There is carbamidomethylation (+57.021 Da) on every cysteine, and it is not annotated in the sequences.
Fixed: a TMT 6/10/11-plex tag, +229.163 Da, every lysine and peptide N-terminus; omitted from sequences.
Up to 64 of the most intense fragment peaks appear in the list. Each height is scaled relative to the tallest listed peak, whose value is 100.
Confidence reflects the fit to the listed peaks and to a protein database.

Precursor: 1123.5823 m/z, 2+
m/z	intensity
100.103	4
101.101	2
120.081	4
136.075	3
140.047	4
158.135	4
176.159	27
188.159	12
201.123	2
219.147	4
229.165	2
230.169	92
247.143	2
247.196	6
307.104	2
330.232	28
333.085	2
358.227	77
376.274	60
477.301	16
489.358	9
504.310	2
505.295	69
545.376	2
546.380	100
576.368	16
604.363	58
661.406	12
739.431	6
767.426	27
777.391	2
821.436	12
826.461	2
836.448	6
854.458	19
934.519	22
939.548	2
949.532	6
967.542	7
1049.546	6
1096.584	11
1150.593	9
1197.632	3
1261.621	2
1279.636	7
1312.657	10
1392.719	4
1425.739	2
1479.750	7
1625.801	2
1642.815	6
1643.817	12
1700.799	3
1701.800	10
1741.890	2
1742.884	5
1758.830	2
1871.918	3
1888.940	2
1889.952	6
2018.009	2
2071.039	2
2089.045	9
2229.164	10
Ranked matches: {"QFVYSLETDLCDGLK": "90%"}
PTMs: only the fixed ones
Molecular formula: C95[13C]8H162N20[15N]2O31S
Precursor error: -9.2 ppm
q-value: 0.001
From protein: Calponin-homology (CH) domain-containing protein (NEMVEDRAFT_v1g239614, A7RNL3)
Species: Nematostella vectensis
Stretches of unproven order: none
Fragment annotation: y3 = 546.380, tag ion = 230.169, b1 = 358.227, b2 = 505.295, y1 = 376.274, b3 = 604.363, a1 = 330.232, b4 = 767.426, y6 = 934.519, b5 = 854.458, a2 = 477.301, a3 = 576.368, y5 = 821.436, y4 = 661.406, b7 = 1096.584, b9 = 1312.657, y2 = 489.358, y8 = 1150.593, y9 = 1279.636, y11 = 1479.750, b6 = 967.542, b5-H2O = 836.448, a4 = 739.431, y7 = 1049.546, b6-H2O = 949.532, y12 = 1642.815, y10 = 1392.719, int. FV-CO = 219.147, immonium F = 120.081, b12 = 1700.799, immonium Y = 136.075, y14-NH3 = 1871.918, b8 = 1197.632, a5 = 826.461, int. CDG = 333.085, a6 = 939.548, int. SL = 201.123, y12-NH3 = 1625.801, b10 = 1425.739, y9-H2O = 1261.621, int. FV = 247.143, y14 = 1888.940, y13 = 1741.890

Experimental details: Source organism: Nematostella vectensis. Experimental condition: material: decellularized mesoglea (extracellular matrix). Digestion protease: trypsin. Spectra were acquired on Q Exactive.